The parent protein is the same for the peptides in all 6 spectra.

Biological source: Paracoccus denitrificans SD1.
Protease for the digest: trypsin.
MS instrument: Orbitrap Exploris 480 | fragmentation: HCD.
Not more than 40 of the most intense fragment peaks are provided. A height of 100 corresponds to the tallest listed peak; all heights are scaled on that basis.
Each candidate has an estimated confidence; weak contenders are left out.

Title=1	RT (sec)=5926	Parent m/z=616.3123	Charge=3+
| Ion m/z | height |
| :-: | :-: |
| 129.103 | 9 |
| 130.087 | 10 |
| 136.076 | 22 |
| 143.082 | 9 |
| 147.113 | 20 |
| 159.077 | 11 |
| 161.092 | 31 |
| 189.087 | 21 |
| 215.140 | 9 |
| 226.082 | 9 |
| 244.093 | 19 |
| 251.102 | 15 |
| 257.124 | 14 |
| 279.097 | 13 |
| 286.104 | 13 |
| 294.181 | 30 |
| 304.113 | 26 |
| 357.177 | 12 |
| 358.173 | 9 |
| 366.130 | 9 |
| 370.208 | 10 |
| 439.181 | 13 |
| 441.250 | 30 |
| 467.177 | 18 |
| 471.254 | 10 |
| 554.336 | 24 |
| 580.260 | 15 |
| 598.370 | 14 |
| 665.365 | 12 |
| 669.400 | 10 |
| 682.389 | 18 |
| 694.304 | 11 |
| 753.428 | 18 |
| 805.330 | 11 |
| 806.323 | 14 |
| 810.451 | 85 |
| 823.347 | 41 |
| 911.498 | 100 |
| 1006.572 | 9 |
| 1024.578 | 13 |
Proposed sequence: TSDYLNELTGAQLFFK [very strong]
Fragment annotation: {"y1-H2O+": 129.103, "y1-NH3+": 130.087, "Y immonium": 136.076, "y1+": 147.113, "int TG": 159.077, "a2+": 161.092, "b2+": 189.087, "int LT": 215.140, "int NE-H2O": 226.082, "int NE": 244.093, "int DY-CO": 251.102, "int GAQ": 257.124, "int DY": 279.097, "b3-H2O+": 286.104, "y2+": 294.181, "b3+": 304.113, "int LNE": 357.177, "int TGAQ": 358.173, "int SDY": 366.130, "int GAQL": 370.208, "a4+": 439.181, "y3+": 441.250, "b4+": 467.177, "y4+": 554.336, "b5+": 580.260, "y5-NH3+": 665.365, "y5+": 682.389, "b6+": 694.304, "y6+": 753.428, "b7-H2O+": 805.330, "b7-NH3+": 806.323, "y7+": 810.451, "b7+": 823.347, "y8+": 911.498, "y9-H2O+": 1006.572, "y9+": 1024.578}

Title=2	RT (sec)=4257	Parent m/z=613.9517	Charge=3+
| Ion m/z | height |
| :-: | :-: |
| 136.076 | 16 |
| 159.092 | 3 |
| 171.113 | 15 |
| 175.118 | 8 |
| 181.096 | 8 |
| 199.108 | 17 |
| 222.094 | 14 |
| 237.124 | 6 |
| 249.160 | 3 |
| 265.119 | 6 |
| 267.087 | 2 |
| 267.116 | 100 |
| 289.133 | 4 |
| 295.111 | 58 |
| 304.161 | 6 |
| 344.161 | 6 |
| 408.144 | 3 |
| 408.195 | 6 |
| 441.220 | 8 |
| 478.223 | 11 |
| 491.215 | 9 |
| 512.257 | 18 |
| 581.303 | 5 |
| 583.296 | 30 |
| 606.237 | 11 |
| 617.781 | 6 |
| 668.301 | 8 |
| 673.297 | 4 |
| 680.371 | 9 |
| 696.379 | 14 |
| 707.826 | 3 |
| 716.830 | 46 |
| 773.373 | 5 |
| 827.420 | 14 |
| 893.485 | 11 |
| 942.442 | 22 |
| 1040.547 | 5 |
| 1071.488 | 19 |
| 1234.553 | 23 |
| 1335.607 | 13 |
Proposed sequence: MYIPTYEDMLAAHER [very strong]
Fragment annotation: {"Y immonium": 136.076, "int PT-CO": 171.113, "y1+": 175.118, "int PT-H2O": 181.096, "int PT": 199.108, "int TY-CO": 237.124, "int TY": 265.119, "a2+": 267.116, "b2+": 295.111, "y2+": 304.161, "b3+": 408.195, "y3+": 441.220, "y12+++": 478.223, "int PTYE": 491.215, "y4+": 512.257, "y5+": 583.296, "int PTYED": 606.237, "y10++": 617.781, "y11++": 668.301, "y6+": 696.379, "y12-H2O++": 707.826, "y12++": 716.830, "y13++": 773.373, "y7+": 827.420, "y8+": 942.442, "y9+": 1071.488, "y10+": 1234.553, "y11+": 1335.607}
Apparently also in the isolation window: WFNVVSYGVR (2+), giving y5+ 581.303, y6+ 680.371, y8+ 893.485, y9+ 1040.547

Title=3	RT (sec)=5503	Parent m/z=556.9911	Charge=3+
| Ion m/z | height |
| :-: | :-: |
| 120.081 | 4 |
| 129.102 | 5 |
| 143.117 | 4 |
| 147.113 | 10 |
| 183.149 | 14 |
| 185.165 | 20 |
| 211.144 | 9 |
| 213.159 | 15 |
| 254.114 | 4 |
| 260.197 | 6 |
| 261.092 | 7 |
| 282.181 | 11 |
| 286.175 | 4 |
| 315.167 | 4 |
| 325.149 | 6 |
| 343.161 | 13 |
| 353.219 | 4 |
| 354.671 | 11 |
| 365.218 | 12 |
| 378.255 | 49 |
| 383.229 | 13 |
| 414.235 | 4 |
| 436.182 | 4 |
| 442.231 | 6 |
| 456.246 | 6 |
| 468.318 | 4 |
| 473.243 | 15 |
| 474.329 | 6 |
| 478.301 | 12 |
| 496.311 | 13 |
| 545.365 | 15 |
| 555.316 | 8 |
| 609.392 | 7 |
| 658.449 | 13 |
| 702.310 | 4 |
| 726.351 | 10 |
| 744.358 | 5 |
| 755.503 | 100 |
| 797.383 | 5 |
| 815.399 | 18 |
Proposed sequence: IVMEPSSAVPLATILK [very strong]
Fragment annotation: {"y1-H2O+": 129.102, "y1+": 147.113, "int PL-CO": 183.149, "a2+": 185.165, "int PL": 211.144, "b2+": 213.159, "y2+": 260.197, "int ME": 261.092, "int PLA": 282.181, "int LAT": 286.175, "int PSSA": 343.161, "y7++": 378.255, "int PLAT": 383.229, "int PSSAV": 442.231, "b4+": 473.243, "y4+": 474.329, "int PLATI": 496.311, "y5+": 545.365, "y6+": 658.449, "b7-H2O+": 726.351, "b7+": 744.358, "y7+": 755.503, "b8-H2O+": 797.383, "b8+": 815.399}

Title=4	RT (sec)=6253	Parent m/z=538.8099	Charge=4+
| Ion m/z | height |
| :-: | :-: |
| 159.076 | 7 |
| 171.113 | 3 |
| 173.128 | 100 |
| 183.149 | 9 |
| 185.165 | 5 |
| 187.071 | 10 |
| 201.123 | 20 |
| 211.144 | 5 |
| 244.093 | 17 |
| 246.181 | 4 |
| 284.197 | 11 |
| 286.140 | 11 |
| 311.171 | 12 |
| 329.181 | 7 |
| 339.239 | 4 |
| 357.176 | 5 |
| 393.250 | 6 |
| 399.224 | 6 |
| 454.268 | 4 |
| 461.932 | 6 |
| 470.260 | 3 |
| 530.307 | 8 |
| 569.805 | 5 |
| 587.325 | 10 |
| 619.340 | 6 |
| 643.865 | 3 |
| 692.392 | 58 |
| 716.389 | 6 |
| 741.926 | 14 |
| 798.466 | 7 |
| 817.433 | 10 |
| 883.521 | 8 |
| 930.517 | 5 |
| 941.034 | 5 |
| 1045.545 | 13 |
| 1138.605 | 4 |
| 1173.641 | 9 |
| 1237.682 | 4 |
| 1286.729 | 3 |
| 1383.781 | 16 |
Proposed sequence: TVADGLLVPLKDLTWHFVK [very strong]
Fragment annotation: {"int AD-CO": 159.076, "int VA": 171.113, "a2+": 173.128, "int PL-CO": 183.149, "int AD": 187.071, "b2+": 201.123, "int PL": 211.144, "int ADG": 244.093, "y2+": 246.181, "int GLL": 284.197, "int VAD": 286.140, "int PLK": 339.239, "int ADGL": 357.176, "y3+": 393.250, "int DGLL": 399.224, "int PLKD": 454.268, "y11+++": 461.932, "y4+": 530.307, "y9++": 587.325, "y10++": 643.865, "y11++": 692.392, "y5+": 716.389, "y12++": 741.926, "y13++": 798.466, "y6+": 817.433, "y15++": 883.521, "y7+": 930.517, "y16++": 941.034, "y8+": 1045.545, "y9+": 1173.641, "y10+": 1286.729, "y11+": 1383.781}

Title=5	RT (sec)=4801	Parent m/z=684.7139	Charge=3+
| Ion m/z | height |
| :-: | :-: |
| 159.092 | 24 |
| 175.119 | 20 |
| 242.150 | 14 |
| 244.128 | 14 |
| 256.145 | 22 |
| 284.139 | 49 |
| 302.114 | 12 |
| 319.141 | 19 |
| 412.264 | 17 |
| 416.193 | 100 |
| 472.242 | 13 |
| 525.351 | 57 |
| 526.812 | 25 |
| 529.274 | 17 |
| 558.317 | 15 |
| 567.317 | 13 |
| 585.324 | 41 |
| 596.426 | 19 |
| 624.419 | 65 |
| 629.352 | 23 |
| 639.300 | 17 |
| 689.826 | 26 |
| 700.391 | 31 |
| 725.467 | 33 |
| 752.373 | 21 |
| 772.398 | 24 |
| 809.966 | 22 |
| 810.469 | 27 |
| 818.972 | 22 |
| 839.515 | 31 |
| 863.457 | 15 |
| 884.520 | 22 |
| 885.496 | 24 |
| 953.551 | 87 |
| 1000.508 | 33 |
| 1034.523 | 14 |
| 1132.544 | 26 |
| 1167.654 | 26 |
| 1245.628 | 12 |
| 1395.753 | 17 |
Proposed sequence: RVGVIVTGGNVDLDKLPWN [very strong]
Fragment annotation: {"W immonium": 159.092, "int DK": 244.128, "int PW-CO": 256.145, "int PW": 284.139, "y2-NH3+": 302.114, "y2+": 319.141, "b4+": 412.264, "y3+": 416.193, "int DLDK": 472.242, "b5+": 525.351, "b11++": 526.812, "y4+": 529.274, "a6+": 596.426, "b6+": 624.419, "b7+": 725.467, "y6+": 772.398, "b16-H2O++": 809.966, "b16-NH3++": 810.469, "b16++": 818.972, "b9+": 839.515, "b10+": 953.551, "y8+": 1000.508, "b12+": 1167.654, "b14+": 1395.753}

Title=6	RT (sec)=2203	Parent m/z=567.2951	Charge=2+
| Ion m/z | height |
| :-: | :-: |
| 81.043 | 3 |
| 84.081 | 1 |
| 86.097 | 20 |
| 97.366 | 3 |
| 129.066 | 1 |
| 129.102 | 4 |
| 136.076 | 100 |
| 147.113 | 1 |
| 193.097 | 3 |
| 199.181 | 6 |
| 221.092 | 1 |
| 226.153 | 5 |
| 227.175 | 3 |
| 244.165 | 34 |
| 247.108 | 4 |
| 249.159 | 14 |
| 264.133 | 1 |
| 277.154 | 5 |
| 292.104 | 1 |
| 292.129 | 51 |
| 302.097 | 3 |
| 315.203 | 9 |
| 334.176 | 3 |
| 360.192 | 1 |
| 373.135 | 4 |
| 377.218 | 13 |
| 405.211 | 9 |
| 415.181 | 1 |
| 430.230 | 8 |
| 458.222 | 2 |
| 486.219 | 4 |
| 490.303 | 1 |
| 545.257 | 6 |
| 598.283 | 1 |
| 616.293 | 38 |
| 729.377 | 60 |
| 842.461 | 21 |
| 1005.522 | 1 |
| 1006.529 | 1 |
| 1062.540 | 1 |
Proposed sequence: AGYIIADDAPK [very strong]
Fragment annotation: {"K-NH3 immonium": 84.081, "L/I immonium": 86.097, "b2+": 129.066, "y1-H2O+": 129.102, "Y immonium": 136.076, "y1+": 147.113, "int GY-CO": 193.097, "int II-CO": 199.181, "int GY": 221.092, "y2-H2O+": 226.153, "int II": 227.175, "y2+": 244.165, "int YI-CO": 249.159, "a3+": 264.133, "int YI": 277.154, "b3+": 292.129, "int ADD": 302.097, "y3+": 315.203, "int GYI": 334.176, "int ADDA": 373.135, "a4+": 377.218, "b4+": 405.211, "int IADD": 415.181, "y4+": 430.230, "y5+": 545.257, "y6-H2O+": 598.283, "y6+": 616.293, "y7+": 729.377, "y8+": 842.461, "y9+": 1005.522, "y9+ isotope": 1006.529, "y10+": 1062.540}

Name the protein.
beta-hydroxyaspartate dehydratase (bhcB, A1B8Z2).

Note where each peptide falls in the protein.
MYIPTYEDMLAAHER (1-15), TSDYLNELTGAQLFFK (27-42), AGYIIADDAPK (217-227), TVADGLLVPLKDLTWHFVK (228-246), IVMEPSSAVPLATILK (273-288), RVGVIVTGGNVDLDKLPWN (297-315).

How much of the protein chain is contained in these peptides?
The sequence coverage is 96 of 315 residues, equal to 30%.